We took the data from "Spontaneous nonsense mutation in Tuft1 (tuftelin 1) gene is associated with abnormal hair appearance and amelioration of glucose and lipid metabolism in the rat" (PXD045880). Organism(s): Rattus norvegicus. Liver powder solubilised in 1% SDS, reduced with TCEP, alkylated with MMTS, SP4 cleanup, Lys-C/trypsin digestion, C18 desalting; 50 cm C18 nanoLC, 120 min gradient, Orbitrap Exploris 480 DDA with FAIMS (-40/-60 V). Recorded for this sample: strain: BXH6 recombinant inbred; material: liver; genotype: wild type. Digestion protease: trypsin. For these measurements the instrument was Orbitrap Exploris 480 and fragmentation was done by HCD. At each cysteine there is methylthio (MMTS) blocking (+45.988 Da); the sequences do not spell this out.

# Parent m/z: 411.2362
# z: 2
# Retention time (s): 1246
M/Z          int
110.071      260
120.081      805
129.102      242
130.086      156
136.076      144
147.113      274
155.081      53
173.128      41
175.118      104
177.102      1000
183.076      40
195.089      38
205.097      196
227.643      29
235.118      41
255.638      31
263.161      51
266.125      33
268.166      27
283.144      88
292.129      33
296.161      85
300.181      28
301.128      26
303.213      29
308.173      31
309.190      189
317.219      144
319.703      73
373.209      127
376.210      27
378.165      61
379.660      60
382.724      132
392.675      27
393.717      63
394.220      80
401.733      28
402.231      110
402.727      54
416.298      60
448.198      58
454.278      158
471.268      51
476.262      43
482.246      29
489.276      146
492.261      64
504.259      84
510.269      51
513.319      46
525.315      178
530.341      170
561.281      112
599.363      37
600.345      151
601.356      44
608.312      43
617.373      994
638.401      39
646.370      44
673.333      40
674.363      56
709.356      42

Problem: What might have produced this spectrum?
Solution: GFSNLRK
Match probability: 0.99

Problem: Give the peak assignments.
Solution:
120.081: Imm-F
129.102: y1-H2O
130.086: y1-NH3
147.113: y1
177.102: a2
205.097: b2
292.129: b3
300.181: y5-H2O²⁺
303.213: y2
309.190: y5²⁺
382.724: y6²⁺
402.231: parent-H2O²⁺
416.298: y3
471.268: int(SNLR)
513.319: y4-NH3
530.341: y4
599.363: y5-H2O
600.345: y5-NH3
617.373: y5

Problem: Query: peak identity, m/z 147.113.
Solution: The peak at m/z 147.113 is y1: the last residue (K), charge 1+.

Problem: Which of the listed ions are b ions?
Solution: b2 and b3.

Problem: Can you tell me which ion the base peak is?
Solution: The peak at m/z 177.102 is a2: the first 2 residues (GF), charge 1+, minus CO.

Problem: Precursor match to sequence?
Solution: Using the theoretical m/z of 411.2350, one obtains an error of +2.8 ppm.